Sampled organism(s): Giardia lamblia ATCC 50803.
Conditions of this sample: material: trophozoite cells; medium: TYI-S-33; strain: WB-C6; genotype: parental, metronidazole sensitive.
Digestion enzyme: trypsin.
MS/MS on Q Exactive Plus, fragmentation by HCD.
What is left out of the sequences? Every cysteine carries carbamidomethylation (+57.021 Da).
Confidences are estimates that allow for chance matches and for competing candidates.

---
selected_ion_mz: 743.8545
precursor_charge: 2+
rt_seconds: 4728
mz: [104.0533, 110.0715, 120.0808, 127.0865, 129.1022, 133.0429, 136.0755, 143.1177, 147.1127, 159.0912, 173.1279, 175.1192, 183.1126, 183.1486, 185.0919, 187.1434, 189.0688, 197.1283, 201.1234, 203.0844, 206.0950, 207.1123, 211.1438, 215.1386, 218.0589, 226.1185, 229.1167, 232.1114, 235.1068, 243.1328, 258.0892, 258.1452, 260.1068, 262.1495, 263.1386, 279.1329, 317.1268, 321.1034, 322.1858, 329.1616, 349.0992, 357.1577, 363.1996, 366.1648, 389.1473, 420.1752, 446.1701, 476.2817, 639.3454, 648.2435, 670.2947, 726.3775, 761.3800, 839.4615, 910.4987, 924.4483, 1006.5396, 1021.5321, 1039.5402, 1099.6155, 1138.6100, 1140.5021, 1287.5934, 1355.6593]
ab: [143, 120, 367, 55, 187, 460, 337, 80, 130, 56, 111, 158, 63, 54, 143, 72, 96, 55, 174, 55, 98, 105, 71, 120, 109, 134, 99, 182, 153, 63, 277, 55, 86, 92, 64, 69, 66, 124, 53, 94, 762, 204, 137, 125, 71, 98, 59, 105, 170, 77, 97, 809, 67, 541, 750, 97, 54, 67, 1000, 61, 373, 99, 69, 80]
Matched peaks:
104.0533,M immonium
133.0429,C(cam) immonium
136.0755,Y immonium
173.1279,internal-IS-CO
175.1192,y1
183.1126,internal-IS-H2O
187.1434,internal-LT-CO
189.0688,b2
197.1283,internal-LT-H2O
201.1234,internal-IS
215.1386,internal-LT
218.0589,internal-GC
229.1167,internal-VE
232.1114,internal-CV-CO
260.1068,internal-CV
262.1495,y2
317.1268,internal-GCV
321.1034,a3
349.0992,b3
363.1996,y3
389.1473,internal-CVE
446.1701,internal-GCVE
476.2817,y4
639.3454,y5
648.2435,b6
726.3775,y6
839.4615,y7
910.4987,y8
1021.5321,y9-H2O
1039.5402,y9
1138.6100,y10
1355.6593,y12
Match: MGCVEAISYLTSR - 99%
Calculated mass: 1485.6956 Da
Intensity explained: 69%
Cleavages seen: 12 of 12
Source protein: Ankyrin repeat protein 1 (GL50803_0011164, A8B821)
Order not fixed by the main ion series: none